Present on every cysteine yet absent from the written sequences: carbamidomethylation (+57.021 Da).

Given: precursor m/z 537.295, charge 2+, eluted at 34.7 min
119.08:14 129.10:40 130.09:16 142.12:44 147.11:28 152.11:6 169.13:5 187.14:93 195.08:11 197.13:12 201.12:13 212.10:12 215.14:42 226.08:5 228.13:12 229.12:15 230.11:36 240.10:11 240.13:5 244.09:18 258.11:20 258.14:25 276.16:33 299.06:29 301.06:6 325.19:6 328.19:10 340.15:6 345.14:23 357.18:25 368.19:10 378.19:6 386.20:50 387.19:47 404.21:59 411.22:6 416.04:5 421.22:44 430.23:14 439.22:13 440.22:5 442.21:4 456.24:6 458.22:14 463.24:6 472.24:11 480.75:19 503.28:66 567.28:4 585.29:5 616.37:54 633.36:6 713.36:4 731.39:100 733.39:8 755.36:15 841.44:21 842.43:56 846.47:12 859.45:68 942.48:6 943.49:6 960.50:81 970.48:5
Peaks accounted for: [(129.10, "y1-H2O"), (130.09, "y1-NH3"), (147.11, "y1"), (187.14, "a2"), (197.13, "b2-H2O"), (201.12, "internal-DL-CO"), (212.10, "internal-TQ-H2O"), (215.14, "b2"), (228.13, "internal-VQ"), (229.12, "internal-DL"), (230.11, "internal-TQ"), (240.10, "internal-QE-H2O"), (244.09, "internal-QD"), (258.11, "internal-QE"), (258.14, "y2-H2O"), (276.16, "y2"), (325.19, "b3-H2O"), (328.19, "internal-DLV"), (345.14, "internal-TQD"), (357.18, "internal-QDL"), (386.20, "y3-H2O"), (387.19, "y3-NH3"), (404.21, "y3"), (421.22, "y7-H2O(2+)"), (430.23, "y7(2+)"), (440.22, "b4-H2O"), (456.24, "internal-QDLV"), (458.22, "b4"), (472.24, "y8-NH3(2+)"), (480.75, "y8(2+)"), (503.28, "y4"), (616.37, "y5"), (731.39, "y6"), (841.44, "y7-H2O"), (842.43, "y7-NH3"), (859.45, "y7"), (942.48, "y8-H2O"), (943.49, "y8-H2O+i"), (960.50, "y8")]
Match: ITQDLVQEK (likely, 70%); alternatively LTQDLVQEK (long shot, 25%)
Leucine and isoleucine cannot be told apart here.
Neutral mass: 1072.575 Da

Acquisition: Organism: Homo sapiens. Ions fragmented via HCD.